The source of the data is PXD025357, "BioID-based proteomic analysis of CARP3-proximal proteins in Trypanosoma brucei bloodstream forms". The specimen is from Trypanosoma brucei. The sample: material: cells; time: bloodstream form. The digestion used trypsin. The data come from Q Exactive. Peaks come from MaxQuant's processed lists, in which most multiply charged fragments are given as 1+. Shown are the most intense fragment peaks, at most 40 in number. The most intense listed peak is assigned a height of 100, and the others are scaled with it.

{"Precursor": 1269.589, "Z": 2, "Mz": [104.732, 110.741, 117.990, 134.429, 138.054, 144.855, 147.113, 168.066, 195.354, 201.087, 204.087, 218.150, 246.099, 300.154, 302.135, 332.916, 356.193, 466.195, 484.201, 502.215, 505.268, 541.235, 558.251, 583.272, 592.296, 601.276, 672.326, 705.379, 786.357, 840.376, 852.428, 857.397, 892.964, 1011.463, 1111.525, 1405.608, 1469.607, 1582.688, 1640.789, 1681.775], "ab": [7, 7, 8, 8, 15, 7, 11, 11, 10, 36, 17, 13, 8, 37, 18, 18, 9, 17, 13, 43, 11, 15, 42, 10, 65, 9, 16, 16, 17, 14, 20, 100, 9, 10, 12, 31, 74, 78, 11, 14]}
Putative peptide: AEVSDVANAVLN[Deamidated]GADC[Carbamidomethyl]VM[Oxidation]LSGETAK
Match confidence: 90%
Modifications: deamidation on N12, carbamidomethylation on C16 and oxidation on M18 | Molecular formula: C103H172N28O42S2 | Theoretical neutral mass: 2537.1625 Da | Bond coverage: 16 of 24 | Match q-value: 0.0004 | Neutral mass: 2537.163 Da
Annotation:
147.11: y1 +K
218.15: y2 +A
505.27: y5 +GET
592.30: y6 +S
705.38: y7 +L
852.43: y8 +M[Oxidation]
1111.53: y10 +C[Carbamidomethyl]V
1469.61: y14
1582.69: y15 +L
1681.78: y16 +V
201.09: b2 +AE
300.15: b3 +V
502.22: b5 +SD
601.28: b6 +V
672.33: b7 +A
786.36: b8 +N
857.40: b9 +A
484.20: b5-H2O
583.27: b6-H2O
840.38: b9-NH3
302.14: internal VSD
356.19: internal VANA